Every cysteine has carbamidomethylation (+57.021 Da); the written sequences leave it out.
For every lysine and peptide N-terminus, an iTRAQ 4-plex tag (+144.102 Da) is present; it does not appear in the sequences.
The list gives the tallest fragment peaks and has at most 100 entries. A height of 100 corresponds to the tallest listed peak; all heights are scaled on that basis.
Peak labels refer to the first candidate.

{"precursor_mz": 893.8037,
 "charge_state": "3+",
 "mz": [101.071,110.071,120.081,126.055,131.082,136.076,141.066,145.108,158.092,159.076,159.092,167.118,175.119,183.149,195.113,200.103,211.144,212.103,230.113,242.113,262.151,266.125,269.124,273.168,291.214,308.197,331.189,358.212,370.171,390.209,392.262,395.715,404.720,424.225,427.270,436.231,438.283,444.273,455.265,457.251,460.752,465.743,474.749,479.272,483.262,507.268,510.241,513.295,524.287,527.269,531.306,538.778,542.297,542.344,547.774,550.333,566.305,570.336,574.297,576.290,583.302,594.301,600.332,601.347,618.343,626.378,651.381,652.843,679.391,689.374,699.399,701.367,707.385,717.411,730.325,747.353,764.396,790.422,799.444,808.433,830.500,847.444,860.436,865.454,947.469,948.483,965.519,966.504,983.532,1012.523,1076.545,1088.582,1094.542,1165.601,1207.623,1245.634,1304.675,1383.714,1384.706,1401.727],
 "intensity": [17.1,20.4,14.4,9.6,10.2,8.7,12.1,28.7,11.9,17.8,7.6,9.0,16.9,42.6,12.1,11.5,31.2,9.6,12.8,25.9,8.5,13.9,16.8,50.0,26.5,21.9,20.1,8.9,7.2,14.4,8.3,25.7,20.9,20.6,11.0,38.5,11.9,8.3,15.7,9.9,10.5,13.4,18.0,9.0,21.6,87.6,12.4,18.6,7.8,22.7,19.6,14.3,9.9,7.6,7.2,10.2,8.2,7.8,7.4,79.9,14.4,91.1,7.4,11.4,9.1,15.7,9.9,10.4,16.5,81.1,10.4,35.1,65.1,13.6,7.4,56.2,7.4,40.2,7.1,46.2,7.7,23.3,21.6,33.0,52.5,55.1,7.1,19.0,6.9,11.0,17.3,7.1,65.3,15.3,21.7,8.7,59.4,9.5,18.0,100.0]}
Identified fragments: 175.119: y1; 262.151: y2; 390.209: y3; 527.269: y4; 747.353: y6; 860.436: y7; 947.469: y8; 547.774: y9(2+); 1207.623: y10; 1304.675: y11; 652.843: y11(2+); 1401.727: y12; 701.367: y12(2+); 273.168: b1; 436.231: b2; 507.268: b3; 594.301: b4; 707.385: b5; 808.433: b6; 865.454: b7; 966.504: b8; 1165.601: b10; 158.092: y1-17; 510.241: y4-17; 730.325: y6-17; 1383.714: y12-18; 1384.706: y12-17; 576.290: b4-18; 689.374: b5-18; 790.422: b6-18; 847.444: b7-18; 948.483: b8-18; 1076.545: b9-18; 479.272: a3; 566.305: a4; 679.391: a5; 131.082: int AS-28; 141.066: int AS-18; 159.076: int AS; 167.118: int PP-28; 183.149: int LP-28; 195.113: int PP; 200.103: int QA; 211.144: int LP; 212.103: int TQ-18; 230.113: int TQ; 266.125: int HQ; 308.197: int LPP; 358.212: int PLF; 455.265: int PPLF; 542.297: int PPLFS; 101.071: imm(Q); 110.071: imm(H); 120.081: imm(F); 136.076: imm(Y); 145.108: tag ion
Best candidate: QYASLTGTQALPPLFSLGYHQSR, probability 99%
Chemical formula: C119[13C]3H187N32[15N]O35
Calculated mass: 2678.3938 Da
Precursor error: -1.7 ppm
Backbone bonds with an ion: 20 of 22
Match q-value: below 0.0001
Order taken from the database: Q9-A10, G18-Y19

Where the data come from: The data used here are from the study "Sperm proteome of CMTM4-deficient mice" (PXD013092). Sample: Mus musculus. Protein cleavage by trypsin. The mass spectrometer was Q Exactive.